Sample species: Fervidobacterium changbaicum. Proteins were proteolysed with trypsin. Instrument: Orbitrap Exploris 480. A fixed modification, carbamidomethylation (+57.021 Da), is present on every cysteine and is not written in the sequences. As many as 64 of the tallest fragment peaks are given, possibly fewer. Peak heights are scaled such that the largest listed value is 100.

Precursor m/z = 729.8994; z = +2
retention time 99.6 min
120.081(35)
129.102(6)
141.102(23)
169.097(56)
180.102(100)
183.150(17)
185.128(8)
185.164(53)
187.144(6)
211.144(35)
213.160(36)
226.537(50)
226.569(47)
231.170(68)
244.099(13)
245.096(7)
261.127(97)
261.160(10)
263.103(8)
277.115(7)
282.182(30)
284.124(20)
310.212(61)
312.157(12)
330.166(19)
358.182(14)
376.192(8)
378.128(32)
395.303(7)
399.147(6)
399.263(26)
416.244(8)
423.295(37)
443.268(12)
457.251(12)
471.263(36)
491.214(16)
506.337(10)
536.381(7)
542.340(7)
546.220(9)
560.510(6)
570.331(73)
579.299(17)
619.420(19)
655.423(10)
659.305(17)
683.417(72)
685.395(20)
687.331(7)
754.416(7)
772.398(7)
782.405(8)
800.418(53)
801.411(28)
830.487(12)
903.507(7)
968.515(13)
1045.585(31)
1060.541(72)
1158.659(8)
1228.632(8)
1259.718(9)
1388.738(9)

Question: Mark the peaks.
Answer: y2 +LV at 231.170, y4 +PA at 399.263, b2 +IM[+15.9949] at 261.127, b3 +P at 358.182, b4 +I at 471.263, b5 +V at 570.331, b6 +I at 683.417, b7 +F at 830.487, b9 +DD at 1060.541, b11 +PA at 1228.632, y2-H2O at 213.160, b5-CH4SO at 506.337, b6-CH4SO at 619.420, a4 at 443.268, a5 at 542.340, a6 at 655.423, internal-PAL at 282.182, internal-DPA at 284.124, internal-PIV at 310.212, internal-FDD at 378.128, internal-PIVI at 423.295, internal-M[+15.9949]PIV at 457.251, internal-IFDD at 491.214, internal-PIVIFD at 685.395, F immonium at 120.081

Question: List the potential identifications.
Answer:
- IM[+15.9949]PIVIFDDPALV [0.99]

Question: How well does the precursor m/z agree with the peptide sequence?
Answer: Calculated m/z 729.8993 implies an error of +0.2 ppm.

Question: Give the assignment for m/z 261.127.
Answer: It is b2 at m/z 261.127: the first 2 residues (IM), charge 1+.

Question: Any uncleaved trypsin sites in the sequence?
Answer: There are none.

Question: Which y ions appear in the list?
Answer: y2 and y4.